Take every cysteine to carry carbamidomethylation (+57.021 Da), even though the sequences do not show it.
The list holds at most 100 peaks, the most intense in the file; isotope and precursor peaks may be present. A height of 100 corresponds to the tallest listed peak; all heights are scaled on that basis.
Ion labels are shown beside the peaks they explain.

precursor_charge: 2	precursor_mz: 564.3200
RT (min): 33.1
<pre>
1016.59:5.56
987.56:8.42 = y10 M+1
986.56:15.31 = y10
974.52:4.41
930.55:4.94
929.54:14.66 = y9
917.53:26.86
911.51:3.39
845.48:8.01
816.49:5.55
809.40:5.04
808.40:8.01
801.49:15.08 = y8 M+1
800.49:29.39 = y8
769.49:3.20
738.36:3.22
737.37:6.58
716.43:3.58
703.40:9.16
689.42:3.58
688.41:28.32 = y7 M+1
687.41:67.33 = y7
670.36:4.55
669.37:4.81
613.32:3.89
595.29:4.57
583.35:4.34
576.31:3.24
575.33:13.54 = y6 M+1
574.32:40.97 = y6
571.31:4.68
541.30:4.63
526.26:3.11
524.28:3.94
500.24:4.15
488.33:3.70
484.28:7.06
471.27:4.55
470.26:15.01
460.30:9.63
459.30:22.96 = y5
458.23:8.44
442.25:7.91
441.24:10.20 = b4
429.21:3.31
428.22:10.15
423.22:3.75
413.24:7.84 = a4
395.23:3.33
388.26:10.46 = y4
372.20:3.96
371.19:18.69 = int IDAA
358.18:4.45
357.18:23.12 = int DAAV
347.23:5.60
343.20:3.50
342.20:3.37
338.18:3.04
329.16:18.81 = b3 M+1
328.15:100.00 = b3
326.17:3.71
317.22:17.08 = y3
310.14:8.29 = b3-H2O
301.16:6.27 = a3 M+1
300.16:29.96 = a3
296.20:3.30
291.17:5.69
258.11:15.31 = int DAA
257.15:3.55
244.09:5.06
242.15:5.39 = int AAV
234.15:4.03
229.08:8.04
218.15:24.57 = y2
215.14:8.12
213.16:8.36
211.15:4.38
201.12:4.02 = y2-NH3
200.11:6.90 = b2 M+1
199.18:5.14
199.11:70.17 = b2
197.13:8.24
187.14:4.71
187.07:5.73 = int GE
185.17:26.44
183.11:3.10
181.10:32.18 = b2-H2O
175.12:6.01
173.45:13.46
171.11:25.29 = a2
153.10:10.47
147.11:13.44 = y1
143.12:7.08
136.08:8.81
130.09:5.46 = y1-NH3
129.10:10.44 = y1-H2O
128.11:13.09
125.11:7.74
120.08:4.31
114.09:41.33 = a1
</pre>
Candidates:
1. [Acetyl]-VGEIIDAAVAK, probability 85%
2. another sequence or form, probability 15%
Modifications: acetylation on the N-terminus; Bond coverage: 10 of 10; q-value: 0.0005; Protein match: Protein RecA (recA, Q8RFY0); Observed mass: 1126.625 Da; Order not shown by the fragments: none

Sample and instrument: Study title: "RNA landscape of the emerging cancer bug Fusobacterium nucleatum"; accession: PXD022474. organism=Fusobacterium nucleatum subsp. nucleatum ATCC 23726. Sample conditions: strain: ATCC 23726. Protease used: trypsin. The measurements used Orbitrap Fusion as the mass spectrometer and HCD for fragmentation.